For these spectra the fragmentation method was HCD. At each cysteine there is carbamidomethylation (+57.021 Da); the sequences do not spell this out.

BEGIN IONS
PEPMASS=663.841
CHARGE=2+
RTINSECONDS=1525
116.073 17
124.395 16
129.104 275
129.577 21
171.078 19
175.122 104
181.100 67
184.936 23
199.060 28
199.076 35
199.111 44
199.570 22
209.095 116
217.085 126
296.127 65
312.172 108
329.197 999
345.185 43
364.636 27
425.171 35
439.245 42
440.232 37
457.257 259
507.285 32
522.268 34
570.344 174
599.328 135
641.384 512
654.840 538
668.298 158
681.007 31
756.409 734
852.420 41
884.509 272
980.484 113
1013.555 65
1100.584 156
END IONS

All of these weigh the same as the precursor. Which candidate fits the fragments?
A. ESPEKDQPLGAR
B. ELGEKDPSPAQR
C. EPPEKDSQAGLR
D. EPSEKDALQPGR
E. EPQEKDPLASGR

D, peptide EPSEKDALQPGR. b and y ions matched: 6 for A, 1 for B, 2 for C, 9 for D and 2 for E.

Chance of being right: 99%
Identified fragments: 175.122 (y1) | 199.076 (internal SE-H2O) | 199.111 (a2) | 209.095 (b2-H2O) | 217.085 (internal SE) | 296.127 (b3-H2O) | 312.172 (y3-NH3) | 329.197 (y3) | 345.185 (internal SEK) | 425.171 (b4-H2O) | 439.245 (y4-H2O) | 440.232 (y4-NH3) | 457.257 (y4) | 507.285 (y9 2+) | 570.344 (y5) | 599.328 (y11 2+) | 641.384 (y6) | 654.840 (prec-H2O 2+) | 668.298 (b6-H2O) | 756.409 (y7) | 852.420 (b8-H2O) | 884.509 (y8) | 980.484 (b9-H2O) | 1013.555 (y9) | 1100.584 (y10)